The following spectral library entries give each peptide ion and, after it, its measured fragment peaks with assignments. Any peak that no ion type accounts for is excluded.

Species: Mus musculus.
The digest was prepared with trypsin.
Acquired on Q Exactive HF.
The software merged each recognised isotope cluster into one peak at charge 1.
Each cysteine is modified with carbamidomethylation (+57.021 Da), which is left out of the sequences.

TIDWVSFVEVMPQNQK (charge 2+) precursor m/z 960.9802
159.091 5 imm(W)
187.144 14 a2
215.139 7 b2
257.158 7 y2-H2O
258.145 4 y2-NH3
275.171 6 y2
302.114 19 internal DW
330.165 19 b3
389.215 4 y3
401.182 5 internal DWV
488.250 16 a4
516.245 9 b4
597.299 17 b5-H2O
614.325 100 y5
745.361 26 y6
844.434 11 y7
973.472 17 y8
1072.546 33 y9
1219.607 4 y10
1306.647 66 y11
1405.708 9 y12
P(correct): 0.99